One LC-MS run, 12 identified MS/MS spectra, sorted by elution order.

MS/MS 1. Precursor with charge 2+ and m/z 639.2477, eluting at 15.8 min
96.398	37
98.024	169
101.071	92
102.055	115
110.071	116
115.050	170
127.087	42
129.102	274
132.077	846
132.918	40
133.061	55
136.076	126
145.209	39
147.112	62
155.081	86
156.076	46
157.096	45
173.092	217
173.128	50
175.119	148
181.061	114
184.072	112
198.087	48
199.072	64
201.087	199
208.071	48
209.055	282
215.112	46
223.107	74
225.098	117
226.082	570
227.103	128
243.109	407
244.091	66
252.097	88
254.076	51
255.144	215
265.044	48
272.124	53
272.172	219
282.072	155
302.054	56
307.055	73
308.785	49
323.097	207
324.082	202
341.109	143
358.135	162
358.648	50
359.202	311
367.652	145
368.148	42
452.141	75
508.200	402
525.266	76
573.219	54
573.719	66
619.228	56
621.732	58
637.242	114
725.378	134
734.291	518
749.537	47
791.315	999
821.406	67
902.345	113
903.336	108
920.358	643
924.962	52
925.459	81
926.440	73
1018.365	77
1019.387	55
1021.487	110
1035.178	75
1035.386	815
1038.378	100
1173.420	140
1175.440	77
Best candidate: NQDEGPEC[+45.9877]SPR
Conf.: 90%
Assigned peaks:
| m/z | ion |
|---|---|
| 101.071 | immonium Q |
| 102.055 | immonium E |
| 127.087 | int(GP-CO) |
| 155.081 | int(GP) |
| 175.119 | y1 |
| 215.112 | a2 |
| 225.098 | b2-H2O |
| 226.082 | b2-NH3 |
| 227.103 | int(PE) |
| 243.109 | b2 |
| 244.091 | int(QD) |
| 255.144 | y2-NH3 |
| 272.172 | y2 |
| 341.109 | b3-NH3 |
| 358.135 | b3 |
| 358.648 | y6-H2O++ |
| 359.202 | y3 |
| 367.652 | y6++ |
| 508.200 | y4 |
| 573.219 | y10-H2O++ |
| 573.719 | y10-H2O++ iso1 |
| 619.228 | y5-H2O |
| 637.242 | y5 |
| 734.291 | y6 |
| 791.315 | y7 |
| 902.345 | y8-H2O |
| 903.336 | y8-NH3 |
| 920.358 | y8 |
| 1018.365 | y9-NH3 |
| 1035.386 | y9 |

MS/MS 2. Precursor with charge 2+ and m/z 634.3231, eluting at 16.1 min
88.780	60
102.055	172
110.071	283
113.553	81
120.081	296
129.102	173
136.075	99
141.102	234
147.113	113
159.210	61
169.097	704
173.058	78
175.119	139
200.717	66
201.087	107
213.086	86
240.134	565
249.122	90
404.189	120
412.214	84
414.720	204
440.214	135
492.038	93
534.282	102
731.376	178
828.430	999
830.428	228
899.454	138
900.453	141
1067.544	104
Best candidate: AEPAAPSAGGGLGGR
Conf.: 90%
Modified residues: none
Calculated monoisotopic mass: 1266.6317 Da
Bond coverage: 4 of 14
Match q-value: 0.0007
Stretches of unproven order: A1-E2, P3-A5, S7-G14
Assigned peaks:
| m/z | ion |
|---|---|
| 102.055 | immonium E |
| 175.119 | y1 |
| 201.087 | b2 |
| 240.134 | int(PAA) |
| 414.720 | y10++ |
| 440.214 | b5 |
| 534.282 | y13++ |
| 731.376 | y9 |
| 828.430 | y10 |
| 1067.544 | y13 |

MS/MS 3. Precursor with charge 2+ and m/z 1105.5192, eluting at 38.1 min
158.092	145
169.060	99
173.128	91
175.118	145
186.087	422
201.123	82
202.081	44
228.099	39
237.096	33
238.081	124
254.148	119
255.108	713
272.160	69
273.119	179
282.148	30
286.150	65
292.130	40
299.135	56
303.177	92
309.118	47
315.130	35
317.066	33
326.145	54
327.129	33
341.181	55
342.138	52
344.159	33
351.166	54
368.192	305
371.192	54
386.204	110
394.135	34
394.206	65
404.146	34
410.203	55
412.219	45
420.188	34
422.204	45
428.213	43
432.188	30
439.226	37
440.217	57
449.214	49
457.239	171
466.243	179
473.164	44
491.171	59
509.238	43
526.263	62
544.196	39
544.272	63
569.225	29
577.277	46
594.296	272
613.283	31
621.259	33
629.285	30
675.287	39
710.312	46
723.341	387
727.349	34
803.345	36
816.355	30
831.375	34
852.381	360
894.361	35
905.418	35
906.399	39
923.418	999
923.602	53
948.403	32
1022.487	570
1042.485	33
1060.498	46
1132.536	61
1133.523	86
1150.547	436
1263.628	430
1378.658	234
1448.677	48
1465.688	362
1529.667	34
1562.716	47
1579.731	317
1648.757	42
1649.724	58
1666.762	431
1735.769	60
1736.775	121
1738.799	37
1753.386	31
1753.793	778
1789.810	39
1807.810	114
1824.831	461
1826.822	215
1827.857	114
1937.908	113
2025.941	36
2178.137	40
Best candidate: NASLASSNSDLQVAEEQYQR
Conf.: 99%
Modified residues: none
Calculated monoisotopic mass: 2209.0247 Da
Bond coverage: 18 of 19
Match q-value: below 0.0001
Stretches of unproven order: N1-A2
Assigned peaks:
| m/z | ion |
|---|---|
| 158.092 | a2 |
| 169.060 | b2-NH3 |
| 173.128 | int(SL-CO) |
| 175.118 | y1 |
| 186.087 | b2 |
| 201.123 | int(SL) |
| 202.081 | int(SN) |
| 254.148 | int(ASL-H2O) |
| 255.108 | b3-H2O |
| 272.160 | int(ASL) |
| 273.119 | b3 |
| 286.150 | y2-NH3 |
| 292.130 | int(QY) |
| 303.177 | y2 |
| 368.192 | b4-H2O |
| 386.204 | b4 |
| 420.188 | int(QYQ) |
| 428.213 | int(QVAE) |
| 439.226 | b5-H2O |
| 440.217 | b5-NH3 |
| 449.214 | y3-NH3 |
| 457.239 | b5 |
| 466.243 | y3 |
| 526.263 | b6-H2O |
| 544.272 | b6 |
| 577.277 | y4-NH3 |
| 594.296 | y4 |
| 723.341 | y5 |
| 852.381 | y6 |
| 906.399 | y7-NH3 |
| 923.418 | y7 |
| 1022.487 | y8 |
| 1042.485 | b11-H2O |
| 1132.536 | y9-H2O |
| 1133.523 | y9-NH3 |
| 1150.547 | y9 |
| 1263.628 | y10 |
| 1378.658 | y11 |
| 1465.688 | y12 |
| 1562.716 | y13-NH3 |
| 1579.731 | y13 |
| 1648.757 | y14-H2O |
| 1649.724 | y14-NH3 |
| 1666.762 | y14 |
| 1735.769 | y15-H2O |
| 1736.775 | y15-NH3 |
| 1753.793 | y15 |
| 1807.810 | y16-NH3 |
| 1824.831 | y16 |
| 1937.908 | y17 |

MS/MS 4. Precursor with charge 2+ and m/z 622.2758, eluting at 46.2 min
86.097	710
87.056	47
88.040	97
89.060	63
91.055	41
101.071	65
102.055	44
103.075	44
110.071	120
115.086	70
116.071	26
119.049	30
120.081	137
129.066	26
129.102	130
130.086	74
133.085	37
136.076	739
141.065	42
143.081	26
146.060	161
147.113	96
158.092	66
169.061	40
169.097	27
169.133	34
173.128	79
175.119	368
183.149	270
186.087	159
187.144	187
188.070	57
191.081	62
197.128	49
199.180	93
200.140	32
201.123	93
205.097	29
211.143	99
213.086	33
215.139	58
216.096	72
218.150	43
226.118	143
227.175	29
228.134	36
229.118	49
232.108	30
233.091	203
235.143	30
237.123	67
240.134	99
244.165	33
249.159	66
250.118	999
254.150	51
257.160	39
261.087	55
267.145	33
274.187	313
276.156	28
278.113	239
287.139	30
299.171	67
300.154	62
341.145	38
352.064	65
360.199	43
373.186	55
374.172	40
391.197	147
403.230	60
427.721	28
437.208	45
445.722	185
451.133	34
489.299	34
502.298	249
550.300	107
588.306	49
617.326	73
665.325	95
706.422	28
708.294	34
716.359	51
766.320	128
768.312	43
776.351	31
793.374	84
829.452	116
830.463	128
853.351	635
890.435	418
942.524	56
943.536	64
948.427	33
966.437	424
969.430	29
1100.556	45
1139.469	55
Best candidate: NYLSC[+45.9877]DVEVR
Conf.: 90%
Assigned peaks:
| m/z | ion |
|---|---|
| 86.097 | immonium L/I |
| 87.056 | a1 |
| 88.040 | immonium D |
| 102.055 | immonium E |
| 136.076 | immonium Y |
| 158.092 | y1-NH3 |
| 173.128 | int(LS-CO) |
| 175.119 | y1 |
| 201.123 | int(LS) |
| 229.118 | int(VE) |
| 250.118 | a2 |
| 257.160 | y2-NH3 |
| 261.087 | b2-NH3 |
| 274.187 | y2 |
| 278.113 | b2 |
| 352.064 | int(SC[+45.9877]D) |
| 373.186 | b3-H2O |
| 374.172 | b3-NH3 |
| 391.197 | b3 |
| 403.230 | y3 |
| 451.133 | int(SC[+45.9877]DV) |
| 502.298 | y4 |
| 617.326 | y5 |
| 766.320 | y6 |
| 853.351 | y7 |
| 948.427 | y8-H2O |
| 966.437 | y8 |
Probable second peptide in the scan: AAPLPQDFLDR, charge 2, m/z 621.83; its peaks: b2 143.081, b3 240.134, y4 550.300, y5 665.325, y7 890.435

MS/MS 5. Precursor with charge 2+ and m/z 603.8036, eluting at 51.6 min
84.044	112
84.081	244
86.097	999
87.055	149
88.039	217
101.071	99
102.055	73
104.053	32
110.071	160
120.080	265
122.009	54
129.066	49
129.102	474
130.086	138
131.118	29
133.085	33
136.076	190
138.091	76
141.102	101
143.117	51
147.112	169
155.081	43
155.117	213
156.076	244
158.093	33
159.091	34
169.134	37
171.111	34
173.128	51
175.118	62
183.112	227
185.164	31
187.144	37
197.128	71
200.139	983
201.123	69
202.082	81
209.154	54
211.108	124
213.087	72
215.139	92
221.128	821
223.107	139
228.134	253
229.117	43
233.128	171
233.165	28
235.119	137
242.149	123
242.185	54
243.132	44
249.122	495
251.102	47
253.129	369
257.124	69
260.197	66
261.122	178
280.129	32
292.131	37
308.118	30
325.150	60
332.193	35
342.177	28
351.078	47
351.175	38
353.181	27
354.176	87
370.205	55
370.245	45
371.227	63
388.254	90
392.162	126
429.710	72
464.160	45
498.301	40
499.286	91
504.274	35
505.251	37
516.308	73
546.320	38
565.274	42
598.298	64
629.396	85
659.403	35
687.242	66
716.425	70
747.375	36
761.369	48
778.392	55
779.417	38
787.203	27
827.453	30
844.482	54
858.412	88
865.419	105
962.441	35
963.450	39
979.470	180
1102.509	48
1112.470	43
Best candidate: NLNSC[+45.9877]LQQLK
Conf.: 90%
Assigned peaks:
| m/z | ion |
|---|---|
| 84.044 | immonium Q-NH3 |
| 84.081 | immonium K-NH3 |
| 86.097 | immonium L/I |
| 87.055 | a1 |
| 101.071 | immonium Q |
| 129.102 | y1-H2O |
| 130.086 | y1-NH3 |
| 147.112 | y1 |
| 200.139 | a2 |
| 211.108 | b2-NH3 |
| 228.134 | b2 |
| 242.185 | y2-H2O |
| 260.197 | y2 |
| 325.150 | b3-NH3 |
| 342.177 | b3 |
| 351.078 | int(NSC[+45.9877]) |
| 370.205 | int(LQQ) |
| 370.245 | y3-H2O |
| 371.227 | y3-NH3 |
| 388.254 | y3 |
| 464.160 | int(LNSC[+45.9877]) |
| 498.301 | y4-H2O |
| 499.286 | y4-NH3 |
| 516.308 | y4 |
| 629.396 | y5 |
| 761.369 | y6-NH3 |
| 778.392 | y6 |
| 865.419 | y7 |
| 962.441 | y8-NH3 |
| 963.450 | y8-NH3 iso1 |
| 979.470 | y8 |

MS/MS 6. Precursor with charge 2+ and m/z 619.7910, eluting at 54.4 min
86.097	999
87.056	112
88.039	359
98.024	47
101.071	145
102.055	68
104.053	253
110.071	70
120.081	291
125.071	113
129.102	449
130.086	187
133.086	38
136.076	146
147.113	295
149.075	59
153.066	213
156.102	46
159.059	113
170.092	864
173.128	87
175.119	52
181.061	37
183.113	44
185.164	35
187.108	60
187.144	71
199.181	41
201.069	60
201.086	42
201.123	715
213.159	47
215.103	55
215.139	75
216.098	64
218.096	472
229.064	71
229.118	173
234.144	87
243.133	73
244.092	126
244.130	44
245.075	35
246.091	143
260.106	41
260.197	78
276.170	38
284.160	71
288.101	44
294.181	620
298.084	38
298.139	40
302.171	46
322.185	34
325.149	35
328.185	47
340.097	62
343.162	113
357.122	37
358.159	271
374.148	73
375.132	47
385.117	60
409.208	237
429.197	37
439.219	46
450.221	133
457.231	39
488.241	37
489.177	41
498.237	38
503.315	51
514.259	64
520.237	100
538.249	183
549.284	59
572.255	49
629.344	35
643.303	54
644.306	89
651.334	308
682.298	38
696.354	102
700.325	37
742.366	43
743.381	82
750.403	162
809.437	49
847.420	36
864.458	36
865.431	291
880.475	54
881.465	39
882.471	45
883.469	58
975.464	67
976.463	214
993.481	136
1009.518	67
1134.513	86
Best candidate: NMQDVLEDFK
Conf.: 98%
Modified residues: none
Calculated monoisotopic mass: 1237.5649 Da
Bond coverage: 8 of 9
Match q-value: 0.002
Stretches of unproven order: N1-M2
Assigned peaks:
| m/z | ion |
|---|---|
| 86.097 | immonium L/I |
| 87.056 | a1 |
| 88.039 | immonium D |
| 101.071 | immonium Q |
| 102.055 | immonium E |
| 104.053 | immonium M |
| 120.081 | immonium F |
| 129.102 | y1-H2O |
| 130.086 | y1-NH3 |
| 147.113 | y1 |
| 185.164 | int(VL-CO) |
| 187.108 | int(DV-CO) |
| 213.159 | int(VL) |
| 215.103 | int(DV) |
| 215.139 | int(LE-CO) |
| 216.098 | int(QD-CO) |
| 218.096 | a2 |
| 229.064 | b2-NH3 |
| 243.133 | int(LE) |
| 244.092 | int(QD) |
| 245.075 | int(ED) |
| 246.091 | b2 |
| 260.106 | int(MQ) |
| 276.170 | y2-H2O |
| 294.181 | y2 |
| 328.185 | int(DVL) |
| 343.162 | int(QDV) |
| 357.122 | b3-NH3 |
| 358.159 | int(LED) |
| 374.148 | b3 |
| 375.132 | int(MQD) |
| 409.208 | y3 |
| 457.231 | int(DVLE) |
| 488.241 | y8-H2O++ |
| 489.177 | b4 |
| 520.237 | y4-H2O |
| 538.249 | y4 |
| 651.334 | y5 |
| 750.403 | y6 |
| 847.420 | y7-H2O |
| 865.431 | y7 |
| 976.463 | y8-NH3 |
| 993.481 | y8 |

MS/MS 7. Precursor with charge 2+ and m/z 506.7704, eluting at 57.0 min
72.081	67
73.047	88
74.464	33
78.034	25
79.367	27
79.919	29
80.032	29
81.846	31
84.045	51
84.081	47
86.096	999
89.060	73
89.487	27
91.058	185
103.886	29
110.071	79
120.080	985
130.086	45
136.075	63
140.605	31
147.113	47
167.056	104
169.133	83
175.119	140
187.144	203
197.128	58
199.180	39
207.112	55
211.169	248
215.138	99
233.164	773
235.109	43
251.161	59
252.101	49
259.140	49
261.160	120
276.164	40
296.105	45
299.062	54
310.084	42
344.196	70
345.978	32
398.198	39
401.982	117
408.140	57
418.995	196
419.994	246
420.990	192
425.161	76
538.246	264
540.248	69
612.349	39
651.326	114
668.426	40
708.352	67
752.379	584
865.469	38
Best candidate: FITILC[+45.9877]TR
Conf.: 90%
Assigned peaks:
| m/z | ion |
|---|---|
| 86.096 | immonium L/I |
| 120.080 | immonium F |
| 175.119 | y1 |
| 187.144 | int(IT-CO) |
| 197.128 | int(IT-H2O) |
| 215.138 | int(IT) |
| 233.164 | a2 |
| 259.140 | y2-NH3 |
| 261.160 | b2 |
| 276.164 | y2 |
| 344.196 | b3-H2O |
| 408.140 | y3-NH3 |
| 425.161 | y3 |
| 538.246 | y4 |
| 651.326 | y5 |
| 752.379 | y6 |
| 865.469 | y7 |

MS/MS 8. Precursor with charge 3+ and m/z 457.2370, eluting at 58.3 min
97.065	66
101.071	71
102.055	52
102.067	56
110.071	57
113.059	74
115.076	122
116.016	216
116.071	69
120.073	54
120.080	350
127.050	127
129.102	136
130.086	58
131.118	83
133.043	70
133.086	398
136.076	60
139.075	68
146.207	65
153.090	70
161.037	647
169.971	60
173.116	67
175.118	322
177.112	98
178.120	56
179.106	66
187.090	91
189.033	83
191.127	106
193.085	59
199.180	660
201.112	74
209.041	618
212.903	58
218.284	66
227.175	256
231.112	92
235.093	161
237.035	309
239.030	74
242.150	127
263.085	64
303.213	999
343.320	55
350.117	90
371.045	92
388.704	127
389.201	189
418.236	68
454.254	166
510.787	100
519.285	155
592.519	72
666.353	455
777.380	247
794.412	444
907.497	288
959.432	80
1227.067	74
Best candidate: SC[+45.9877]LLLQFTDKR
Conf.: 90%
Assigned peaks:
| m/z | ion |
|---|---|
| 101.071 | immonium Q |
| 120.080 | immonium F |
| 175.118 | y1 |
| 199.180 | int(LL-CO) |
| 201.112 | y3-NH3++ |
| 209.041 | a2 |
| 227.175 | int(LL) |
| 235.093 | int(C[+45.9877]L-CO) |
| 237.035 | b2 |
| 242.150 | int(LQ) |
| 263.085 | int(C[+45.9877]L) |
| 303.213 | y2 |
| 350.117 | b3 |
| 388.704 | y6-H2O++ |
| 389.201 | y6-NH3++ |
| 418.236 | y3 |
| 454.254 | y7++ |
| 510.787 | y8++ |
| 519.285 | y4 |
| 666.353 | y5 |
| 777.380 | y6-NH3 |
| 794.412 | y6 |
| 907.497 | y7 |

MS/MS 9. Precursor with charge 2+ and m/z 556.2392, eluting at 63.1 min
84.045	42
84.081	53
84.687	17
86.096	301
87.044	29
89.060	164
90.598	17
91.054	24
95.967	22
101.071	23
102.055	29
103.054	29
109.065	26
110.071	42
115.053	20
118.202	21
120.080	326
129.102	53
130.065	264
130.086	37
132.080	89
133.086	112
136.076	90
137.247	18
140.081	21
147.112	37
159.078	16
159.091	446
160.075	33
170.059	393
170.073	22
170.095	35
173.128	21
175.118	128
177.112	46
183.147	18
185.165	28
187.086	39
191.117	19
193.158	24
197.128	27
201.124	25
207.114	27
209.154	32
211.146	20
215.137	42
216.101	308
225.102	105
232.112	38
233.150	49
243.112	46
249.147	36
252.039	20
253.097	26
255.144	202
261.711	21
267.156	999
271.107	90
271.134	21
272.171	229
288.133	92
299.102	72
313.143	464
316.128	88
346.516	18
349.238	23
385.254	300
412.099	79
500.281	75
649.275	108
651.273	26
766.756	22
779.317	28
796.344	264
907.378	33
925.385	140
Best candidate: WEFC[+45.9877]DIPR
Conf.: 90%
Assigned peaks:
| m/z | ion |
|---|---|
| 84.045 | immonium E-H2O |
| 86.096 | immonium L/I |
| 102.055 | immonium E |
| 120.080 | immonium F |
| 159.091 | immonium W |
| 175.118 | y1 |
| 255.144 | y2-NH3 |
| 272.171 | y2 |
| 288.133 | a2 |
| 316.128 | b2 |
| 385.254 | y3 |
| 412.099 | int(FC[+45.9877]D) |
| 500.281 | y4 |
| 649.275 | y5 |
| 779.317 | y6-NH3 |
| 796.344 | y6 |
| 907.378 | y7-H2O |
| 925.385 | y7 |

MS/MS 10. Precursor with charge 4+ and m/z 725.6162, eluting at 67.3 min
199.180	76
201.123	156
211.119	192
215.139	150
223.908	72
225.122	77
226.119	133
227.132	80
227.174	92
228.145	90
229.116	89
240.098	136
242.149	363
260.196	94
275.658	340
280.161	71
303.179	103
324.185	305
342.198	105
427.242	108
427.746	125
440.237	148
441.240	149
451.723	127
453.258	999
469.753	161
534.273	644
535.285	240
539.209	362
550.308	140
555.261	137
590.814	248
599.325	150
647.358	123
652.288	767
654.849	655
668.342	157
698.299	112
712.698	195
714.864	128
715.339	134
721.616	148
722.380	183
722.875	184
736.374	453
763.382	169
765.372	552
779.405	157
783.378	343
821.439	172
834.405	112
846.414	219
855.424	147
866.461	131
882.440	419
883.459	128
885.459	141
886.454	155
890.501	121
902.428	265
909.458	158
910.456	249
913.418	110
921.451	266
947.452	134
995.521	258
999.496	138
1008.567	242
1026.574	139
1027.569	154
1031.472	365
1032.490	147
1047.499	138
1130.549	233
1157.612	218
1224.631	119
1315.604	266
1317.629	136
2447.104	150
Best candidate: ARPQPPPHGELQYLGQVEHILSC[+45.9877]GAR
Conf.: 90%
Assigned peaks:
| m/z | ion |
|---|---|
| 199.180 | int(IL-CO) |
| 201.123 | int(LS) |
| 211.119 | b2-NH3 |
| 226.119 | int(PQ) |
| 227.132 | b4++ |
| 227.174 | int(IL) |
| 228.145 | b2 |
| 242.149 | int(LQ) |
| 275.658 | b5++ |
| 303.179 | y3 |
| 324.185 | b6++ |
| 441.240 | b8++ |
| 451.723 | y8++ |
| 453.258 | b4 |
| 469.753 | b9++ |
| 534.273 | b10++ |
| 539.209 | y5 |
| 550.308 | b5 |
| 590.814 | b11++ |
| 647.358 | b6 |
| 652.288 | y6 |
| 654.849 | b12++ |
| 714.864 | y13++ |
| 736.374 | b13++ |
| 765.372 | y7 |
| 821.439 | b15++ |
| 885.459 | b16++ |
| 902.428 | y8 |
| 921.451 | b9-NH3 |
| 999.496 | b18++ |
| 1031.472 | y9 |
| 1130.549 | y10 |
| 1224.631 | b22++ |
| 1315.604 | y12 |

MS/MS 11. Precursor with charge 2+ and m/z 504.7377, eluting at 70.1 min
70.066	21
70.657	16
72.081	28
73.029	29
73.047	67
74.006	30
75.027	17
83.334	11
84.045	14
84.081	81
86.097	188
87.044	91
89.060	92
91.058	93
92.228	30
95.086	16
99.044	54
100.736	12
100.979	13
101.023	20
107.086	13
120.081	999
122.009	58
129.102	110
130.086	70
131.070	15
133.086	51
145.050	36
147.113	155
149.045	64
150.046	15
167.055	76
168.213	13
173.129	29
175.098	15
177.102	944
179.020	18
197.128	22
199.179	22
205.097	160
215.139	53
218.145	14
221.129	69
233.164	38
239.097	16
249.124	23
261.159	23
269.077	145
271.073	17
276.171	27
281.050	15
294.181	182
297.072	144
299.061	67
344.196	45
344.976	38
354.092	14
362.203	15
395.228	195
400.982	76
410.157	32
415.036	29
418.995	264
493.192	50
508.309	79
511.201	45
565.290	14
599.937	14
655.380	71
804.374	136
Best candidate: GFC[+45.9877]FITFK
Conf.: 90%
Assigned peaks:
| m/z | ion |
|---|---|
| 84.081 | immonium K-NH3 |
| 86.097 | immonium L/I |
| 120.081 | immonium F |
| 129.102 | y1-H2O |
| 130.086 | y1-NH3 |
| 147.113 | y1 |
| 177.102 | a2 |
| 197.128 | int(IT-H2O) |
| 205.097 | b2 |
| 215.139 | int(IT) |
| 221.129 | int(TF-CO) |
| 233.164 | int(FI-CO) |
| 249.124 | int(TF) |
| 261.159 | int(FI) |
| 269.077 | int(FC[+45.9877]-CO) |
| 276.171 | y2-H2O |
| 294.181 | y2 |
| 297.072 | int(FC[+45.9877]) |
| 354.092 | b3 |
| 395.228 | y3 |
| 410.157 | int(C[+45.9877]FI) |
| 508.309 | y4 |
| 511.201 | int(C[+45.9877]FIT) |
| 655.380 | y5 |
| 804.374 | y6 |

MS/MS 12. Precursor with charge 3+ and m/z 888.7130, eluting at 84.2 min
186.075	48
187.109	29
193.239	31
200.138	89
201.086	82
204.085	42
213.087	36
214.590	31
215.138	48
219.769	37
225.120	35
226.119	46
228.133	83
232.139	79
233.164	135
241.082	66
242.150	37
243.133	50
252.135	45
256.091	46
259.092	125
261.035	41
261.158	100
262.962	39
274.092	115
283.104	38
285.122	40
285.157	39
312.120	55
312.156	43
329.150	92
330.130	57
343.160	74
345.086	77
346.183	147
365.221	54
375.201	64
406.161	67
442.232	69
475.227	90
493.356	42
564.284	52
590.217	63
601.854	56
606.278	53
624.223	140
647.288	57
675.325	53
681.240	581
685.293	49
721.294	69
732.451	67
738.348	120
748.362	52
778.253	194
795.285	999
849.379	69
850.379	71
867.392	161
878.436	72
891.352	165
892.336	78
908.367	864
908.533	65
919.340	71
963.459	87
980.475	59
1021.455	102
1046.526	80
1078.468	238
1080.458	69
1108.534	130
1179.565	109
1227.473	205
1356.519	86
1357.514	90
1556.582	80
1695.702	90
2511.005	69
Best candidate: FLNSFEELQAEEC[+45.9877]GILNGC[+45.9877]ENGR
Conf.: 90%
Assigned peaks:
| m/z | ion |
|---|---|
| 200.138 | int(LN-CO) |
| 201.086 | int(AE) |
| 215.138 | int(EL-CO) |
| 228.133 | int(LN) |
| 232.139 | y2 |
| 233.164 | a2 |
| 241.082 | int(EE-H2O) |
| 242.150 | int(LQ) |
| 243.133 | int(EL) |
| 259.092 | int(EE) |
| 261.158 | b2 |
| 285.157 | int(LNG) |
| 312.120 | int(AEE-H2O) |
| 330.130 | int(AEE) |
| 346.183 | y3 |
| 375.201 | b3 |
| 406.161 | int(FEE) |
| 442.232 | int(ELQA) |
| 475.227 | y4 |
| 624.223 | y5 |
| 681.240 | y6 |
| 738.348 | b6 |
| 778.253 | y7-NH3 |
| 795.285 | y7 |
| 849.379 | b7-H2O |
| 850.379 | b7-H2O iso1 |
| 867.392 | b7 |
| 891.352 | y8-NH3 |
| 908.367 | y8 |
| 963.459 | b8-NH3 |
| 980.475 | b8 |
| 1021.455 | y9 |
| 1078.468 | y10 |
| 1108.534 | b9 |
| 1179.565 | b10 |
| 1227.473 | y11 |
| 1356.519 | y12 |
| 1357.514 | y12 iso1 |
| 1556.582 | y14 |

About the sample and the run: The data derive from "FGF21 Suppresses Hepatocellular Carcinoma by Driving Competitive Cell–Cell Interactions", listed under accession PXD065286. Sample source (organism): Canis lupus familiaris. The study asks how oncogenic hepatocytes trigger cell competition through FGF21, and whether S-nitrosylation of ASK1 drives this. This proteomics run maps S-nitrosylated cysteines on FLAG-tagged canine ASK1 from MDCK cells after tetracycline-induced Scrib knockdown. Sample conditions: strain: MDCK; material: cells; genotype: FLAG-tagged ASK1 stable expression with tetracycline-inducible Scrib shRNA; extract: biotin switch, anti-FLAG immunoprecipitation of ASK1, trypsin digest. Proteins were digested with trypsin. Mass spectrometer: Q Exactive.